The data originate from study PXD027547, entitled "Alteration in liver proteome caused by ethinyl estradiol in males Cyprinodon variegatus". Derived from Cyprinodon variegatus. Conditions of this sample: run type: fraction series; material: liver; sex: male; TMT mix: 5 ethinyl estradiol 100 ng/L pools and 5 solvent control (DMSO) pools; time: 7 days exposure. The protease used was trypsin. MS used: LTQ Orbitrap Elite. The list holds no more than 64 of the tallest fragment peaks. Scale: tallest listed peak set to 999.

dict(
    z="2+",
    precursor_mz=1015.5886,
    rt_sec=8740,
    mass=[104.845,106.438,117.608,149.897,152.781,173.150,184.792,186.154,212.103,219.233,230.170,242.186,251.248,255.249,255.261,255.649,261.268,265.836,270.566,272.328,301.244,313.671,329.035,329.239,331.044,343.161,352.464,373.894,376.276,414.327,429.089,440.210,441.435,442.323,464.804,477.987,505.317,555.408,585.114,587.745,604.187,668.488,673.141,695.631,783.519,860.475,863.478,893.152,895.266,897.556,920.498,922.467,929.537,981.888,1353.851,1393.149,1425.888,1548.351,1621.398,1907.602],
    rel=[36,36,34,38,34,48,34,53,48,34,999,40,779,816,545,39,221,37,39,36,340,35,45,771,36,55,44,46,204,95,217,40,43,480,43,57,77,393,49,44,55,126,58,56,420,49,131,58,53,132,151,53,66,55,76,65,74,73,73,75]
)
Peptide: (+229.16)-VILLDNVNGPNFEK(+229.16), 99%
Mods: a TMT 6/10/11-plex tag on the N-terminus and a TMT 6/10/11-plex tag on K14
Formula: C87[13C]8H154N20[15N]2O26
Calculated monoisotopic mass: 2029.1614 Da
Backbone bonds with an ion: 10 of 13
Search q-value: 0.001
Source protein: UDP-glucuronosyltransferase (A0A3Q2DZR8)
Organism: Cyprinodon variegatus
Precursor neutral mass: 2029.163 Da
Residues whose order the peaks leave open: V7-N8, P10-F12
Assignments: {"y1": 376.276, "y2": 505.317, "y5": 863.478, "y6": 920.498, "b1": 329.239, "b2": 442.323, "b3": 555.408, "b4": 668.488, "b5": 783.519, "b6": 897.556, "a1": 301.244, "a2": 414.327, "int LDN": 343.161, "cleaved tag": 230.170}